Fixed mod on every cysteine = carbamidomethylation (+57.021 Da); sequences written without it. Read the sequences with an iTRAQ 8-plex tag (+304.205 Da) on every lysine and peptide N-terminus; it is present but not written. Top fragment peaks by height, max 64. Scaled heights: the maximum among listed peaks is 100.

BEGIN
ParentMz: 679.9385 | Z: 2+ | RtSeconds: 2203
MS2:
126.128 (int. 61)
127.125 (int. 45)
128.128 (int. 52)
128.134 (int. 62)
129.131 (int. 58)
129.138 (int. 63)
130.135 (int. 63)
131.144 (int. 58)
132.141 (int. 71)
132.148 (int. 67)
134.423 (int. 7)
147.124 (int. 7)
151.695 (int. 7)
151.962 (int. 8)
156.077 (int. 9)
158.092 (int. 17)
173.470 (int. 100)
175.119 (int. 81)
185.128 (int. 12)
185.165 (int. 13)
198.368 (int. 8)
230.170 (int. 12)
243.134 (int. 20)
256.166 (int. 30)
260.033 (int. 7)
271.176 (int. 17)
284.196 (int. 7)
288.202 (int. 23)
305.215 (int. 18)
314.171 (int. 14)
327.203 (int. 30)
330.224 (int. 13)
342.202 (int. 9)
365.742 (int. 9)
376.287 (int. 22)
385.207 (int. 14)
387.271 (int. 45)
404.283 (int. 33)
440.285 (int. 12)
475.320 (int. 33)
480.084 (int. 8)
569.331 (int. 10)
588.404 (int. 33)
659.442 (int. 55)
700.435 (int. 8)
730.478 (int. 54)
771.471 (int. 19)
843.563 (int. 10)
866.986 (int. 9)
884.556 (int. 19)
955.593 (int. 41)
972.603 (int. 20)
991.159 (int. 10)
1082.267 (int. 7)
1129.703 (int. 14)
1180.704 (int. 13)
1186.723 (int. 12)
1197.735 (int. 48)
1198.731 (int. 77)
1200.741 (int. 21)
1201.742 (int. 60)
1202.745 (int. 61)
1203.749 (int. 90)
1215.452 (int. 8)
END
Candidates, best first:
1. VAIAALEVIR, 99%
Calculated mass: 1357.8600 Da
Matched intensity: 33%
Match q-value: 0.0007
Protein: Ornithine aminotransferase (CAR2, P07991)
Location: 312-321
Protein's organism: Saccharomyces cerevisiae
Measured neutral mass: 1357.862 Da
Peaks accounted for:
175.12,y1
288.20,y2
387.27,y3
700.44,y6
771.47,y7
884.56,y8
955.59,y9
404.28,b1
475.32,b2
588.40,b3
659.44,b4
730.48,b5
843.56,b6
972.60,b7
158.09,y1-NH3
271.18,y2-NH3
376.29,a1
256.17,int AIA
314.17,int ALE
327.20,int AIAA
342.20,int LEV
385.21,int AALE
305.22,tag ion

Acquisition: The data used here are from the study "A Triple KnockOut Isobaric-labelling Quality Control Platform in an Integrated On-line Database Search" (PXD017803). The biological source of the sample is Saccharomyces cerevisiae. Proteins were proteolysed with trypsin. The data were collected using HCD fragmentation.